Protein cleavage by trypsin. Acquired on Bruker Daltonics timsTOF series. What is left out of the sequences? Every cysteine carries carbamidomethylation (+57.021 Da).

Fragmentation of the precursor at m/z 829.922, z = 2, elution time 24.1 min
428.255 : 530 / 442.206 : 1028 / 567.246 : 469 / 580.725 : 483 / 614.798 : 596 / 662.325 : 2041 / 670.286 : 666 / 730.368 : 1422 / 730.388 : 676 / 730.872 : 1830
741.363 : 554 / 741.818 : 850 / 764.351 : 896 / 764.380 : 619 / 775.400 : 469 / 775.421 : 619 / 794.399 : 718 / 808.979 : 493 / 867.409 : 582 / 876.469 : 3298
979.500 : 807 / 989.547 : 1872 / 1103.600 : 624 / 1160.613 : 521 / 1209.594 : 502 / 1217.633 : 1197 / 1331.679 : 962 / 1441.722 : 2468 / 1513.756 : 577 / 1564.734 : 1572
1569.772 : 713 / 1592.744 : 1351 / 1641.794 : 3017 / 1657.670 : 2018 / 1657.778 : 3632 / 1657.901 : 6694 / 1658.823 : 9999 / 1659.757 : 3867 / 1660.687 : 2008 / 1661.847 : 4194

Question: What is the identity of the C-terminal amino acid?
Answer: K (lysine).

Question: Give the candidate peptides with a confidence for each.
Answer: AQQNGGNITLTEDVAK [almost certain]

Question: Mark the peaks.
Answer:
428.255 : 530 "unassigned" / 442.206 : 1028 "b4" / 567.246 : 469 "unassigned" / 580.725 : 483 "unassigned" / 614.798 : 596 "unassigned" / 662.325 : 2041 "y6" / 670.286 : 666 "b7" / 730.368 : 1422 "y14^2+" / 730.388 : 676 "unassigned" / 730.872 : 1830 "y14^2+ isotope"
741.363 : 554 "unassigned" / 741.818 : 850 "unassigned" / 764.351 : 896 "unassigned" / 764.380 : 619 "unassigned" / 775.400 : 469 "unassigned" / 775.421 : 619 "y7" / 794.399 : 718 "y15^2+" / 808.979 : 493 "unassigned" / 867.409 : 582 "b9-NH3" / 876.469 : 3298 "y8"
979.500 : 807 "b10-H2O" / 989.547 : 1872 "y9" / 1103.600 : 624 "y10" / 1160.613 : 521 "y11" / 1209.594 : 502 "b12-H2O" / 1217.633 : 1197 "y12" / 1331.679 : 962 "y13" / 1441.722 : 2468 "y14-H2O" / 1513.756 : 577 "unassigned" / 1564.734 : 1572 "unassigned"
1569.772 : 713 "y15-H2O" / 1592.744 : 1351 "unassigned" / 1641.794 : 3017 "unassigned" / 1657.670 : 2018 "unassigned" / 1657.778 : 3632 "unassigned" / 1657.901 : 6694 "unassigned" / 1658.823 : 9999 "parent" / 1659.757 : 3867 "unassigned" / 1660.687 : 2008 "unassigned" / 1661.847 : 4194 "unassigned"

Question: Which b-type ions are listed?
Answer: b4 and b7.